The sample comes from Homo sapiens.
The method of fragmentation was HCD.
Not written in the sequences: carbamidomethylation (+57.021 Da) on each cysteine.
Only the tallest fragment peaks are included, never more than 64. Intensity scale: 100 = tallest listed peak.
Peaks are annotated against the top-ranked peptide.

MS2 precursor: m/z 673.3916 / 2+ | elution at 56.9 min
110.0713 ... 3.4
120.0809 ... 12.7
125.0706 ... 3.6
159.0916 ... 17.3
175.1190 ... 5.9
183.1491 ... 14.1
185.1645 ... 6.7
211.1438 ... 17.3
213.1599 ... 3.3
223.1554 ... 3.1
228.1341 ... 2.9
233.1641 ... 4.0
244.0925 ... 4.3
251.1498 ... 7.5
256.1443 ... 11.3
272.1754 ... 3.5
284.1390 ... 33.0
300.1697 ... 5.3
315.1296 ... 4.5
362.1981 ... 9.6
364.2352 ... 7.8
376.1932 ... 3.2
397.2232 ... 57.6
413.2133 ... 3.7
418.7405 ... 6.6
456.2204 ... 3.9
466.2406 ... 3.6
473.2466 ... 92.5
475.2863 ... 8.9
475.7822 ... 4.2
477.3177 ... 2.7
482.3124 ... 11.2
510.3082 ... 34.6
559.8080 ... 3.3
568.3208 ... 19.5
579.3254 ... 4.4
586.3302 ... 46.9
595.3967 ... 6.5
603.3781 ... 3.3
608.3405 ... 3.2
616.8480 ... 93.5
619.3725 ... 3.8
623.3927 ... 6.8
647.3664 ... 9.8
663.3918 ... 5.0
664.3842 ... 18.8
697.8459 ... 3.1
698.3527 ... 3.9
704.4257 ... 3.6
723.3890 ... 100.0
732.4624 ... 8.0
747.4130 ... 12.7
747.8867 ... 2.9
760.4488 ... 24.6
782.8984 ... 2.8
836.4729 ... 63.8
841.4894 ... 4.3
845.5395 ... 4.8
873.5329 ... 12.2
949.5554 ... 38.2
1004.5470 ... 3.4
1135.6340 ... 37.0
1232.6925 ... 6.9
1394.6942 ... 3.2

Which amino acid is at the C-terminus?
Arginine, symbol R.

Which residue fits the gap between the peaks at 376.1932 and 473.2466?
The peaks are 97.0534 apart, matching proline (P) with residue mass 97.0528.

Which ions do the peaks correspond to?
mz,ion
110.0713,imm. H
159.0916,imm. W
175.1190,y1
183.1491,a2
211.1438,b2
223.1554,internal-LH-28
251.1498,internal-LH
256.1443,internal-PW-28
272.1754,internal-WL-28
284.1390,internal-PW
300.1697,internal-WL
362.1981,y7(2+)
364.2352,internal-LLH
376.1932,y4
397.2232,b3
418.7405,y8(2+)
456.2204,y5-17
473.2466,y5
475.2863,y9(2+)
477.3177,internal-LLHL
482.3124,a4
510.3082,b4
559.8080,y10-17(2+)
568.3208,y10(2+)
586.3302,y6
595.3967,a5
608.3405,y11-17(2+)
616.8480,y11(2+)
623.3927,b5
647.3664,internal-PWLLH
664.3842,precursor-18(2+)
723.3890,y7
760.4488,b6
836.4729,y8
845.5395,a7
873.5329,b7
949.5554,y9
1135.6340,y10
1232.6925,y11

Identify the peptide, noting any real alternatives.
IPWLLHLPGSGR - 0.99

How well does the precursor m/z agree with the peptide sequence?
Theory gives m/z 673.3906; the error is then +1.5 ppm.